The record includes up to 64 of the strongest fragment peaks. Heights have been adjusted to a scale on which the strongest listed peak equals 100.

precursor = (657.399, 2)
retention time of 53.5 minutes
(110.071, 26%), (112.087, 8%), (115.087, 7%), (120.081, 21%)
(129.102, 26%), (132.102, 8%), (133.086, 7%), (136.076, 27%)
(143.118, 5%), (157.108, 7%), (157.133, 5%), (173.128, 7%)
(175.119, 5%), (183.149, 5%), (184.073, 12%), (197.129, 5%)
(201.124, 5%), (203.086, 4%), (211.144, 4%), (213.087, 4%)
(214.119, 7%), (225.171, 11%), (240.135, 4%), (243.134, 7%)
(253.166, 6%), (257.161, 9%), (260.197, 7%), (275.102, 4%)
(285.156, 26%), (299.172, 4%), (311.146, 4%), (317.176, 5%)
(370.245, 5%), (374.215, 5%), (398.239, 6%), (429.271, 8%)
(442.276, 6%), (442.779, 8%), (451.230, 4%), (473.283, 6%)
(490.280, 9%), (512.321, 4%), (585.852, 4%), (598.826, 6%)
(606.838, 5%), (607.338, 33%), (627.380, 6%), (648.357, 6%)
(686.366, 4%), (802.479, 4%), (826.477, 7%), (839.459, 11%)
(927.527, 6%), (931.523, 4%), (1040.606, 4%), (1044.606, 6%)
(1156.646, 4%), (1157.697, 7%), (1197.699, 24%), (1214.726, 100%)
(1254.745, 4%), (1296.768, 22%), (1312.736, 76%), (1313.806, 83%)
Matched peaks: immonium R-NH3 at 112.09, b2-NH3 at 253.17, y2-NH3 at 257.16, y3-NH3 at 370.25, b4 at 512.32, y7 at 802.48, b7 at 826.48, b8 at 927.53, y8 at 931.52, b9 at 1040.61, y9 at 1044.61, y10 at 1157.70
Peptide matches:
* RLLEVTNTIRV - 90%
Modified residues: none | Molecular formula: C57H104N18O17 | Theoretical neutral mass: 1312.7827 Da | Intensity explained: 9% | Bond coverage: 7 of 10 | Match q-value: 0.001 | Source protein: Protein mono-ADP-ribosyltransferase PARP14 (PARP14, Q460N5) | Residues: 222-232

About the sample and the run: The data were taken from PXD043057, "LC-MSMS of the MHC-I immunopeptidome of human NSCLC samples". The sample was sourced from Homo sapiens. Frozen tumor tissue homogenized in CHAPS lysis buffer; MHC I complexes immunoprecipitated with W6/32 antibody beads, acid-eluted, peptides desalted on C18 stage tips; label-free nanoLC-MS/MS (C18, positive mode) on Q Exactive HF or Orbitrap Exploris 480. The experiment did not involve protease digestion of the sample.